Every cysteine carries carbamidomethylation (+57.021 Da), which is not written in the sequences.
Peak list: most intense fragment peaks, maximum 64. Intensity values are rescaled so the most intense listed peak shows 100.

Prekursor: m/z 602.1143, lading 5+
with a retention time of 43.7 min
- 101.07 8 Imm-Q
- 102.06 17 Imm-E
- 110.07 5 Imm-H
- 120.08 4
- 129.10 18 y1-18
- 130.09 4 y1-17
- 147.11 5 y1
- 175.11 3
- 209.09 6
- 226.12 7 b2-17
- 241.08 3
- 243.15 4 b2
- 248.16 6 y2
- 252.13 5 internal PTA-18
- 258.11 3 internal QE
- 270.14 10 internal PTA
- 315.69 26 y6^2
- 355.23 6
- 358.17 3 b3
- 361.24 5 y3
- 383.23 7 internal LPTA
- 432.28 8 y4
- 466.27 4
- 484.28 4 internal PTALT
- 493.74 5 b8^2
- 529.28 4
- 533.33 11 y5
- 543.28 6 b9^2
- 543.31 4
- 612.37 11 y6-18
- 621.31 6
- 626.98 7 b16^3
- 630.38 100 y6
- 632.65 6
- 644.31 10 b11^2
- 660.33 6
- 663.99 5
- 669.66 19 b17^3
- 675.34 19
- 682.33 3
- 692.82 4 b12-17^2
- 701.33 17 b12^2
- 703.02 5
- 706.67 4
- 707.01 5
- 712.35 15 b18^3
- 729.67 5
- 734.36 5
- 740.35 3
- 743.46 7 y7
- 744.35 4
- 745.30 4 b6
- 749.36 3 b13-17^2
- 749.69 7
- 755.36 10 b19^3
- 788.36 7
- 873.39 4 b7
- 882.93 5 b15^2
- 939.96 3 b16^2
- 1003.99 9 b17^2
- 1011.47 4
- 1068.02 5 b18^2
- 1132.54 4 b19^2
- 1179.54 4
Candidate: NKDEEEKLVSN[Deamidated]NILHNQQELPTALTK
Est. probability: 0.80
Other contenders: NKDEEEKLVSNN[Deamidated]ILHNQQELPTALTK, probability 0.15
Taxon: Homo sapiens
Neutral mass: 3005.535 Da

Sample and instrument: Sample source (organism): Homo sapiens. Sample details: material: right atrium biopsy; clinical group: mitral valve regurgitation; fraction: 8. The peptides result from digestion with trypsin. Run on Q Exactive, fragmented with HCD.